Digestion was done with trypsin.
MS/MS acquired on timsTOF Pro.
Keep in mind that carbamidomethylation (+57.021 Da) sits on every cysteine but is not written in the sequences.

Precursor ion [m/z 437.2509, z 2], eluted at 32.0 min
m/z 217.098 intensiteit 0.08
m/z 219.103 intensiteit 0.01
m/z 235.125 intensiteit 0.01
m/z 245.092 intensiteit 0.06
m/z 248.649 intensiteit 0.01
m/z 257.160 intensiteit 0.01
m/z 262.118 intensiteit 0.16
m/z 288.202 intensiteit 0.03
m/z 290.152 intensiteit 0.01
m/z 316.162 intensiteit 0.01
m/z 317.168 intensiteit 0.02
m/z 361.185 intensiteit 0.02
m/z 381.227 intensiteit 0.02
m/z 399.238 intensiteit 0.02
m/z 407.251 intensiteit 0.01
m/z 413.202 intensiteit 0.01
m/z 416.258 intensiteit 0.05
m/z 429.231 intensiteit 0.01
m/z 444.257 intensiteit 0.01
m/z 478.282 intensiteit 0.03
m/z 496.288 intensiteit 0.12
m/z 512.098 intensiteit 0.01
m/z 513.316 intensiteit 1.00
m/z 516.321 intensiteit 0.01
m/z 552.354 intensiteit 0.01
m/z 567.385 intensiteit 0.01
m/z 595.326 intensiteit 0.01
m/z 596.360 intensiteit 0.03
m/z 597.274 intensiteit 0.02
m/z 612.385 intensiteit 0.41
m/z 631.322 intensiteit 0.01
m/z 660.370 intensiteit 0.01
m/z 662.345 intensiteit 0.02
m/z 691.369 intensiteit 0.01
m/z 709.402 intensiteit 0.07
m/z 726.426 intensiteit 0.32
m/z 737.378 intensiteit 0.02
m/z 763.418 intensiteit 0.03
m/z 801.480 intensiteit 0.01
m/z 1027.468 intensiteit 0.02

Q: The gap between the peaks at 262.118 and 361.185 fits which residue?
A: Subtraction gives 99.067, which matches the residue mass of valine (V) (99.068).

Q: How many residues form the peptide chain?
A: 7 residues in total.

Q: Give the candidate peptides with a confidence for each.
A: FNVPQIR [0.99]

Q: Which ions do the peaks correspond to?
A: 245.09: b2-NH3+, 248.65: y4-NH3++, 257.16: y4++, 262.12: b2+, 288.20: y2+, 361.19: b3+, 399.24: y3-NH3+, 416.26: y3+, 496.29: y4-NH3+, 513.32: y4+, 612.39: y5+, 709.40: y6-NH3+, 726.43: y6+

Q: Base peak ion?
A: mz=513.316; ion=y4+; description=the last 4 residues (PQIR), charge 1+

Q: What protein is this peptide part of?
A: Succinylglutamate desuccinylase (BKM63_04800, A0A1J7CPL9), residues 150 to 156; number of other genes with the same peptide: 1.

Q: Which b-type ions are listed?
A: b2 and b3.

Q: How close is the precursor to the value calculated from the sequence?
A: Referenced to the computed m/z of 437.2507, the error is +0.5 ppm.